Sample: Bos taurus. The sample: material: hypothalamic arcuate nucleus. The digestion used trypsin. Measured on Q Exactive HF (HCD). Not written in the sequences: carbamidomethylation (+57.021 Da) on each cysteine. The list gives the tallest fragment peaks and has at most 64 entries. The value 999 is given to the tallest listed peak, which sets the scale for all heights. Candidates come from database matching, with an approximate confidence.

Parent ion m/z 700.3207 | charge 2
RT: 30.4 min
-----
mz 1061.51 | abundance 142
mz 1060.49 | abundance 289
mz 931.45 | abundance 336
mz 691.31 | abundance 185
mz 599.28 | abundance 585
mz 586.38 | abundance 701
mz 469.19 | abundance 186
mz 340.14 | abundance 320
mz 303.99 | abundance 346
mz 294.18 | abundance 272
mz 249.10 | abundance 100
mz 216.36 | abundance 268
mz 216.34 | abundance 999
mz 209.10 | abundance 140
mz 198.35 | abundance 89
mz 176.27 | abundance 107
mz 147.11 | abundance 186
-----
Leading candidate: MAHETSYSAQFK 0.90
Modifications: none | Calculated monoisotopic mass: 1398.6238 Da | Matched intensity: 48% | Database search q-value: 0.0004 | Protein: Microtubule associated protein 6 (MAP6, E1B919) | Protein's organism: Bos taurus | Precursor neutral mass: 1398.627 Da | Residues the ladder does not order: M1-A2, T5-Q10
Matched peaks:
-----
mz 1061.51 | abundance 142 | id n/a
mz 1060.49 | abundance 289 | id y9+
mz 931.45 | abundance 336 | id y8+
mz 691.31 | abundance 185 | id precursor-H2O++
mz 599.28 | abundance 585 | id y10++
mz 586.38 | abundance 701 | id n/a
mz 469.19 | abundance 186 | id b4+
mz 340.14 | abundance 320 | id b3+
mz 303.99 | abundance 346 | id n/a
mz 294.18 | abundance 272 | id y2+
mz 249.10 | abundance 100 | id n/a
mz 216.36 | abundance 268 | id n/a
mz 216.34 | abundance 999 | id n/a
mz 209.10 | abundance 140 | id internal AH
mz 198.35 | abundance 89 | id n/a
mz 176.27 | abundance 107 | id n/a
mz 147.11 | abundance 186 | id y1+
-----